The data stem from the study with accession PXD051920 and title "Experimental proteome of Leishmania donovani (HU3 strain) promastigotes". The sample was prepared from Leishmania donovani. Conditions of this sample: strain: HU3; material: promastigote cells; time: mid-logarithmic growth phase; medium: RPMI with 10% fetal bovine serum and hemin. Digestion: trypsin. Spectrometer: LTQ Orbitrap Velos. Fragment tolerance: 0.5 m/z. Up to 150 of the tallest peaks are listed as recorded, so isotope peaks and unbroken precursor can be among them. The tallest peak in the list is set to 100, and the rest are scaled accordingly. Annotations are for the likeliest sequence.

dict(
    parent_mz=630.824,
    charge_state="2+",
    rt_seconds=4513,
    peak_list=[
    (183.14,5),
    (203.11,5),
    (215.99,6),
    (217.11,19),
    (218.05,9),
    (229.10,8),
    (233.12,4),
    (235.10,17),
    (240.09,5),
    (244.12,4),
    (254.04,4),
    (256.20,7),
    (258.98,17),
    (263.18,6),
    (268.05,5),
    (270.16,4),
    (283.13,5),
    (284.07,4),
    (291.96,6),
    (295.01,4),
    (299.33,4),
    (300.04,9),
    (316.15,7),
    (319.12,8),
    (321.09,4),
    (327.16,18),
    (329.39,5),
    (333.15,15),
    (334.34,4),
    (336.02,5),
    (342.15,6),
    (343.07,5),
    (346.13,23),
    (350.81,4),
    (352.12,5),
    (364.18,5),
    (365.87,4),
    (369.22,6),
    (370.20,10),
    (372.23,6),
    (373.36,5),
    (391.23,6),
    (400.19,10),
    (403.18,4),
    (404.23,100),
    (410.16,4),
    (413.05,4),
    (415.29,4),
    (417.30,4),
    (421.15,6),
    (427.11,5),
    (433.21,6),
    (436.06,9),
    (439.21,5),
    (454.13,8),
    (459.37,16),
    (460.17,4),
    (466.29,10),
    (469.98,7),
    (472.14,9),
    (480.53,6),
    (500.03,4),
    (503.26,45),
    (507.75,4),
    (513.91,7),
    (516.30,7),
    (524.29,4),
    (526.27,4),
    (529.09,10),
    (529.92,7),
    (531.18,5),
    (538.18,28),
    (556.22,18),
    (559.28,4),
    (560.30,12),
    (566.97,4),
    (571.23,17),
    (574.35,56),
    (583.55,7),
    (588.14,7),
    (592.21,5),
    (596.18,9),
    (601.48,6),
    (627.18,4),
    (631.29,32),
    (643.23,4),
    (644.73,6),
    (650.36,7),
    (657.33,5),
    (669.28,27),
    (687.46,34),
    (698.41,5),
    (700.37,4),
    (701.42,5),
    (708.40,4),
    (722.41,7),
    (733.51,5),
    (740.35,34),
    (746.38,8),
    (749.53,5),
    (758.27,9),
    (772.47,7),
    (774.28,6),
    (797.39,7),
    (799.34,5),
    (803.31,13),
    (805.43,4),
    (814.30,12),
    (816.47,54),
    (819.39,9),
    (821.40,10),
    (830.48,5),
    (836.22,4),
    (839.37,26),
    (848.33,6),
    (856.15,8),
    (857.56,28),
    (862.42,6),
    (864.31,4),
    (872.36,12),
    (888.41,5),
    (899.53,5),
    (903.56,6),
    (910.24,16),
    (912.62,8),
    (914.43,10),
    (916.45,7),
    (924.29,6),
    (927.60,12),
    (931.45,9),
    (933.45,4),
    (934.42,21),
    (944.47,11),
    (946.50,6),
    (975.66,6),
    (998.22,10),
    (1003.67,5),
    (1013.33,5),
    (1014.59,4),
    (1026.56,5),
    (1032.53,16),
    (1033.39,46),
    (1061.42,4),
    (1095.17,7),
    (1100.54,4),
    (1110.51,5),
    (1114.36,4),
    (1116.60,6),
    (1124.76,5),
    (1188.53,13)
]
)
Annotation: y3+ +DAK at 333.15 | y4+ +A at 404.23 | y5+ +V at 503.26 | y6+ +A at 574.35 | y7+ +L at 687.46 | y8+ +E at 816.47 | y10+ +SE at 1032.53 | b2+ +EV at 229.10 | b7+ at 758.27 | b8+ +V at 857.56 | b4-H2O+ at 427.11 | b5-H2O+ at 556.22 | b6-H2O+ at 669.28 | b7-H2O+ at 740.35 | b8-H2O+ at 839.37 | a4+ at 417.30
Top hit: EVSEELAVADAK
Probability correct: 99%
Also possible: -
Elemental formula: C53H89N13O22; Theoretical neutral mass: 1259.6245 Da; Matched intensity: 32%; Backbone bonds with an ion: 7 of 11; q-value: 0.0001; Observed mass: 1259.633 Da; Order not shown by the fragments: E1-V2, S3-E4, D10-K12